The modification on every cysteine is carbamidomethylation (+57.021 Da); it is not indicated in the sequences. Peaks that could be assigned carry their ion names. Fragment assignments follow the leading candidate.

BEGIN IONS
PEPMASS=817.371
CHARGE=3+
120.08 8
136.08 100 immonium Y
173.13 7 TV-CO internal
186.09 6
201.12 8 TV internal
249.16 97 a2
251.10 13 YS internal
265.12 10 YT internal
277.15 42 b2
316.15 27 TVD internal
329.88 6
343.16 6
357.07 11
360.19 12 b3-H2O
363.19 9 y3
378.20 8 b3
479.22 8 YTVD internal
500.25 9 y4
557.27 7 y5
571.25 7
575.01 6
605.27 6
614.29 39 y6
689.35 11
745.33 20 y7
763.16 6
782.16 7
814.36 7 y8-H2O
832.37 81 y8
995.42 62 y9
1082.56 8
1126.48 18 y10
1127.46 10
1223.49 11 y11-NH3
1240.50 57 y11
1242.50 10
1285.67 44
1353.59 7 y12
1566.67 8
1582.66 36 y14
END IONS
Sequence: IYTVDYLDNLNMYSMGGHTDK (prob. 99%)
Modified residues: none | Calculated mass: 2449.0930 Da | Matched intensity: 81% | Bonds covered: 13 of 20 | From protein: Periodic tryptophan protein 2 homolog (LOC113506819, A0A7E5WX98) | Observed mass: 2449.091 Da | Stretches of unproven order: I1-Y2, V4-L7, D8-N9, T19-K21

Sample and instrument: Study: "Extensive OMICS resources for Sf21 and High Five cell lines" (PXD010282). Species in the dataset: Spodoptera frugiperda and Trichoplusia ni. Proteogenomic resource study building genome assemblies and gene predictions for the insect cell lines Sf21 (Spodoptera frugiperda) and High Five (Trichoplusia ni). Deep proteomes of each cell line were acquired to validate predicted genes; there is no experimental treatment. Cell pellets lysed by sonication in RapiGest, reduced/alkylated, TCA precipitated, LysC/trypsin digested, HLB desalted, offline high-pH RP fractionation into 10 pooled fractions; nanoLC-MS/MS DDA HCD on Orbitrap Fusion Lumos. Sample details: strain: High Five; material: cells; extract: tryptic peptides, high pH reversed-phase prefractionated; method: MaxQuant Andromeda peak list, HCD FTMS. Proteins were proteolysed with trypsin. Peaks come from MaxQuant's processed lists, in which most multiply charged fragments are given as 1+.